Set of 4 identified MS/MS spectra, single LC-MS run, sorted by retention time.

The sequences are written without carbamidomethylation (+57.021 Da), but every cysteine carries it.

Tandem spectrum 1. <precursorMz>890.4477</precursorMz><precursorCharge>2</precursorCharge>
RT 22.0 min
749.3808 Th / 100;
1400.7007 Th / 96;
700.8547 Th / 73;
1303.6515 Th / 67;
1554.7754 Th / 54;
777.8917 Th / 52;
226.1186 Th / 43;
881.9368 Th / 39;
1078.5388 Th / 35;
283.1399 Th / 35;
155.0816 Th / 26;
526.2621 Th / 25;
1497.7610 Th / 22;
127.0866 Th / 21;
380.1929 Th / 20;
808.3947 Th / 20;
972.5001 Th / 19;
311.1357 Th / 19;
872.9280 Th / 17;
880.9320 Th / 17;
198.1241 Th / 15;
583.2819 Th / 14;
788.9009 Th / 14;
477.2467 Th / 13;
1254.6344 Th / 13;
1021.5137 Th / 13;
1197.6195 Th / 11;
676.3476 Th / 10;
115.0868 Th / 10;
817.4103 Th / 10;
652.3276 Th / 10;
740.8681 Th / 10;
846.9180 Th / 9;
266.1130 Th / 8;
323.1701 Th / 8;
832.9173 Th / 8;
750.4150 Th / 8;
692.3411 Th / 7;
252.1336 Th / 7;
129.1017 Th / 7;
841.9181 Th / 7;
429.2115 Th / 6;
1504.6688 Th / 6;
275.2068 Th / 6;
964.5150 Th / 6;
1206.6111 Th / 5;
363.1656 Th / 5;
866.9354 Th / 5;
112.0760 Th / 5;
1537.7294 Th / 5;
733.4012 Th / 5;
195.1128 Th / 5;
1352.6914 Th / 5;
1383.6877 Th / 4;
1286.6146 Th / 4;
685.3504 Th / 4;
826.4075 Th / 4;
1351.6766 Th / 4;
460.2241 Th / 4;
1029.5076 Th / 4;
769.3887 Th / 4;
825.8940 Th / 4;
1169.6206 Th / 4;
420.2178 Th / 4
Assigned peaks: 429.2115: y4, 526.2621: y5, 583.2819: y6, 808.3947: y8, 1021.5137: y10, 1078.5388: y11, 1303.6515: y13, 652.3276: y13 2+, 1400.7007: y14, 700.8547: y14 2+, 1497.7610: y15, 749.3808: y15 2+, 1554.7754: y16, 777.8917: y16 2+, 841.9181: y17 2+, 226.1186: b2, 283.1399: b3, 380.1929: b4, 477.2467: b5, 972.5001: b10, 1197.6195: b12, 1254.6344: b13, 1351.6766: b14, 676.3476: b14 2+, 788.9009: b16 2+, 817.4103: b17 2+, 1286.6146: y13-NH3, 1383.6877: y14-NH3, 692.3411: y14-NH3 2+, 740.8681: y15-NH3 2+, 266.1130: b3-NH3, 363.1656: b4-NH3, 460.2241: b5-NH3, 198.1241: a2, 1169.6206: a12, 881.9368: prec-NH3 2+, 127.0866: int. GP-CO, 155.0816: int. GP, 195.1128: int. PP, 252.1336: int. GPP, 323.1701: int. PPQ, 1352.6914: b14 M+1
Interpretation: PQGPPPQGGRPQGPPQGQ (confidence 99%)

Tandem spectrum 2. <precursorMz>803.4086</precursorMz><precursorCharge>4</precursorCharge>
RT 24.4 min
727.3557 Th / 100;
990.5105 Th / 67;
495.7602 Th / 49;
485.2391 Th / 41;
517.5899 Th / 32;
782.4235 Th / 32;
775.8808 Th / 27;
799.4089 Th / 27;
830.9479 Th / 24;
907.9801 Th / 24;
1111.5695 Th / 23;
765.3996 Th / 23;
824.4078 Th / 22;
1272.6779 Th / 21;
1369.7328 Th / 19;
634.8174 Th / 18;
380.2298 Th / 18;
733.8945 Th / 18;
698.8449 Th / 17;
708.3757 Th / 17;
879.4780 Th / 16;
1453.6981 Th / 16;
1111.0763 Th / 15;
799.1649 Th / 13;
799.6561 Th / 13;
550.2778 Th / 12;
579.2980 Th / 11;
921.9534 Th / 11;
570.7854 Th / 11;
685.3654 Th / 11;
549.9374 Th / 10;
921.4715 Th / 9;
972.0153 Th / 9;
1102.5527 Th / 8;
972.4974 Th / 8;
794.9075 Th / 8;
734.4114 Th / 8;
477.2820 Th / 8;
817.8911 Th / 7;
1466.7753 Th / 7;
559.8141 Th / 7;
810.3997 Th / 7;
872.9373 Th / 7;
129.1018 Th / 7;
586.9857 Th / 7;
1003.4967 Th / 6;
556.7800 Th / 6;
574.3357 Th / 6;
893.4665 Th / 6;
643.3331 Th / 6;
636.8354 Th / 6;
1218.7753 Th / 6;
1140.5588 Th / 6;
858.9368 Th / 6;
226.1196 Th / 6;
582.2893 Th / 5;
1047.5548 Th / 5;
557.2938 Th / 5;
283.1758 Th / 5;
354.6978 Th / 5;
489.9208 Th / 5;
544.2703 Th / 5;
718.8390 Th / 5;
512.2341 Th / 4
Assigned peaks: 708.3757: y7, 354.6978: y7 2+, 765.3996: y8, 893.4665: y9, 990.5105: y10, 495.7602: y10 2+, 559.8141: y11 2+, 1272.6779: y13, 636.8354: y13 2+, 1369.7328: y14, 685.3654: y14 2+, 1466.7753: y15, 733.8945: y15 2+, 782.4235: y16 2+, 830.9479: y17 2+, 879.4780: y18 2+, 907.9801: y19 2+, 972.0153: y20 2+, 1003.4967: b10, 1140.5588: b11, 570.7854: b11 2+, 634.8174: b12 2+, 698.8449: b13 2+, 1453.6981: b14, 727.3557: b14 2+, 485.2391: b14 3+, 775.8808: b15 2+, 517.5899: b15 3+, 824.4078: b16 2+, 549.9374: b16 3+, 872.9373: b17 2+, 582.2893: b17 3+, 921.4715: b18 2+, 1111.0763: b22 2+, 718.8390: b14-NH3 2+, 1102.5527: b22-NH3 2+, 799.1649: prec-NH3 4+, 226.1196: int. PQ, 283.1758: int. PGK, 380.2298: int. PPGK, 477.2820: int. PPPGK, 574.3357: int. PPPPGK, 799.4089: prec-NH3 4+ M+1, 799.6561: prec-NH3 4+ M+2, 1111.5695: b22 2+ M+1
Interpretation: RPQGPPQQGGHQQGPPPPPPGKPQGPPPQGGR (confidence 90%)

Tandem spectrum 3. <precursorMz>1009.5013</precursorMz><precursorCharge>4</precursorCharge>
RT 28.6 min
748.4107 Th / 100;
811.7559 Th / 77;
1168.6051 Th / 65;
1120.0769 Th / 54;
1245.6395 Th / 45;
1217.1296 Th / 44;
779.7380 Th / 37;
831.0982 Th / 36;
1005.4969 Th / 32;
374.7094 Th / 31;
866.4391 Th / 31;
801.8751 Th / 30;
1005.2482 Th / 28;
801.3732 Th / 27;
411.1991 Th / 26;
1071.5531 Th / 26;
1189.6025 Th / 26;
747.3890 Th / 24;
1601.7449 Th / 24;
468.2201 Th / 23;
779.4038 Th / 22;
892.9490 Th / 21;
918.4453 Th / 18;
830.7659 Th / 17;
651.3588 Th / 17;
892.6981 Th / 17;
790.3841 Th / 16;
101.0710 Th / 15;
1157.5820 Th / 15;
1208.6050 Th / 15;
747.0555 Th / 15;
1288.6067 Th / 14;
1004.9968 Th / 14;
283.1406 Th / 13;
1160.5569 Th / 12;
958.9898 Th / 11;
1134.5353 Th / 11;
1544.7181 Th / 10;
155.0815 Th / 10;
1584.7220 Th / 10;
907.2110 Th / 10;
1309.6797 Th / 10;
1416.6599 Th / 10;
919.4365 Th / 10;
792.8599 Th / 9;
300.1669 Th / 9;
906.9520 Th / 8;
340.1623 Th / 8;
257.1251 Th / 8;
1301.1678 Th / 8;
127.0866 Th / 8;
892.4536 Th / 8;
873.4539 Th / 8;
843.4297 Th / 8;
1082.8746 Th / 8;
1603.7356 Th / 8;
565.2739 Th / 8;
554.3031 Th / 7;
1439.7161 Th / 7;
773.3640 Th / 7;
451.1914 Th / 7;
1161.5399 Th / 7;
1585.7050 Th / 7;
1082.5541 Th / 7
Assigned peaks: 554.3031: y5, 651.3588: y6, 748.4107: y7, 374.7094: y7 2+, 866.4391: y17 2+, 958.9898: y19 2+, 1071.5531: y21 2+, 1120.0769: y22 2+, 747.0555: y22 3+, 1168.6051: y23 2+, 779.4038: y23 3+, 1217.1296: y24 2+, 811.7559: y24 3+, 1245.6395: y25 2+, 830.7659: y25 3+, 1309.6797: y26 2+, 873.4539: y26 3+, 1189.6025: y35 3+, 1208.6050: y36 3+, 155.0815: b2, 283.1406: b3, 411.1991: b4, 468.2201: b5, 565.2739: b6, 790.3841: b8, 918.4453: b9, 1288.6067: b13, 1416.6599: b14, 1544.7181: b15, 1601.7449: b16, 1301.1678: y26-NH3 2+, 451.1914: b5-NH3, 773.3640: b8-NH3, 1584.7220: b16-NH3, 127.0866: a2, 1004.9968: prec-NH3 4+, 257.1251: int. QQ, 101.0710: Imm-Q, 747.3890: y22 3+ M+1, 779.7380: y23 3+ M+1, 831.0982: y25 3+ M+1, 1005.2482: prec-NH3 4+ M+1, 1005.4969: prec-NH3 4+ M+2
Interpretation: GPQQGPPQQGGQQQQGPPPPQGKPQGPPQQGGHPPPPQGR at M+1 (confidence 90%)

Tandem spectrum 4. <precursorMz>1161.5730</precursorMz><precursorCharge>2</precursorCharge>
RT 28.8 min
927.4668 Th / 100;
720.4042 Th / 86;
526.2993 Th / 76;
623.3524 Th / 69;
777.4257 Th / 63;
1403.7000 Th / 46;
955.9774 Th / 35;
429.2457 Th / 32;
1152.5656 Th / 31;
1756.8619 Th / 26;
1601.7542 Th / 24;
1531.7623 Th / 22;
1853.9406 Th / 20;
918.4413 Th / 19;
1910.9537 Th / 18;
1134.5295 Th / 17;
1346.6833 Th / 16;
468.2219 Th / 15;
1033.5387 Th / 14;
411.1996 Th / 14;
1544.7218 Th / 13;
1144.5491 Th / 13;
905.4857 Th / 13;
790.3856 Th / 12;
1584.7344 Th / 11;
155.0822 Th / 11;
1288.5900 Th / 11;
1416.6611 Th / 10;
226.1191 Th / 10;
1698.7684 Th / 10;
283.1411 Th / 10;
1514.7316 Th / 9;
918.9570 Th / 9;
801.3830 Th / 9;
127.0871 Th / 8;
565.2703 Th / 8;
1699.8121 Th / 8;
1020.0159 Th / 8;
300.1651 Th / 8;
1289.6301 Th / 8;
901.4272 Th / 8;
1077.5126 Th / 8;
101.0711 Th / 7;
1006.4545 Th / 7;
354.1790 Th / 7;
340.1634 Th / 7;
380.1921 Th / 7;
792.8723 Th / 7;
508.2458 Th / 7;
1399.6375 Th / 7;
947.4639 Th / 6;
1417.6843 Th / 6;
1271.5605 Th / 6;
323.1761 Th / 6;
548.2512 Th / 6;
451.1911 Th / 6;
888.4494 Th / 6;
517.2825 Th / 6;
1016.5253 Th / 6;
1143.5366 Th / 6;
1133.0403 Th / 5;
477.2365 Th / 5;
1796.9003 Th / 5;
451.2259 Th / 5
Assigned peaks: 429.2457: y4, 526.2993: y5, 623.3524: y6, 720.4042: y7, 777.4257: y8, 905.4857: y9, 1033.5387: y10, 1346.6833: y13, 1403.7000: y14, 1531.7623: y15, 1756.8619: y17, 1853.9406: y18, 927.4668: y18 2+, 1910.9537: y19, 955.9774: y19 2+, 1020.0159: y20 2+, 155.0822: b2, 283.1411: b3, 411.1996: b4, 468.2219: b5, 565.2703: b6, 790.3856: b8, 918.4413: b9, 1288.5900: b13, 1416.6611: b14, 1544.7218: b15, 1601.7542: b16, 888.4494: y9-NH3, 1016.5253: y10-NH3, 1514.7316: y15-NH3, 918.9570: y18-NH3 2+, 947.4639: y19-NH3 2+, 451.1911: b5-NH3, 548.2512: b6-NH3, 901.4272: b9-NH3, 1399.6375: b14-NH3, 1584.7344: b16-NH3, 127.0871: a2, 1152.5656: prec-NH3 2+, 226.1191: int. PQ, 354.1790: int. PQQ, 380.1921: int. QGPP, 101.0711: Imm-Q
Interpretation: GPQQGPPQQGGQQQQGPPPPQGK at M+1 (confidence 90%)

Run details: The biological material was derived from Homo sapiens. For these spectra the fragmentation method was HCD.